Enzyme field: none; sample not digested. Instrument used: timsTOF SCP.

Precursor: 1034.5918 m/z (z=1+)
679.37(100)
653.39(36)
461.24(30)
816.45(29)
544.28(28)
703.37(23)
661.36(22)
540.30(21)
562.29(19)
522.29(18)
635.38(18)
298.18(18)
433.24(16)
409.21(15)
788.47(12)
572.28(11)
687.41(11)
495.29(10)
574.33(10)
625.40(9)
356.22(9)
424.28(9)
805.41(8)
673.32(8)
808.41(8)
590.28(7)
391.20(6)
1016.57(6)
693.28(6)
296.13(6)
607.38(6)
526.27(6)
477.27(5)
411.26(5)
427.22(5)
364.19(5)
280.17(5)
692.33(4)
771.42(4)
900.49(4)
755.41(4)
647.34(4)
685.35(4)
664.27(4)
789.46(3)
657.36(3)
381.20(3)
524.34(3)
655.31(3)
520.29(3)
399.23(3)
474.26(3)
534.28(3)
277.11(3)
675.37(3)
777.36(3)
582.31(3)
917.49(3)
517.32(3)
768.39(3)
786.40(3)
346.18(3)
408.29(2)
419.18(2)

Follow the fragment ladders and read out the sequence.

For the precursor at m/z 1034.5918 in charge state 1+, the neutral mass is 1033.585 Da.

For the y series, read from the C-terminus and start from water plus a proton (19.018):
y? 582.31: +563.29 = residues left unassigned
y? 679.37: +97.06 = P
y? 808.41: +129.04 = E
Remainder from the last y ion to MH+: 226.18 = perhaps L/I + L/I

b series (read from the N-terminus; start 1.007, a proton):
b? 356.22: +355.21 = residues left unassigned
b? 540.30: +184.08 = possibly P + S
b? 653.39: +113.09 = L/I
b? 816.45: +163.06 = Y
b? 917.49: +101.04 = T
From the end of the b ladder to the whole peptide (MH+, less water): 99.09 = V

The complement of y 582.31 lies 87.01 from b 540.30: S

Putting the steps together: [gap 226.18]EPSLYTV. This is not a full sequence. Mass does not tell L from I, so L stands for either.

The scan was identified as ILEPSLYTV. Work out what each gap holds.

IL accounts for the 226.18 gap (calc. 226.168).
The peptide's calculated mass is 1033.570 Da.

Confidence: 0.99
Ions assigned: 280.17 PSL-18 internal, 298.18 PSL internal, 356.22 b3, 364.19 y3-18, 427.22 LEPS internal, 461.24 PSLY internal, 477.27 y4-18, 522.29 b5-18, 540.30 b5, 562.29 PSLYT internal, 582.31 y5, 625.40 a6, 635.38 b6-18, 653.39 b6, 661.36 y6-18, 679.37 y6, 788.47 a7, 789.46 a7 M+1, 808.41 y7, 816.45 b7, 917.49 b8, 1016.57 p-18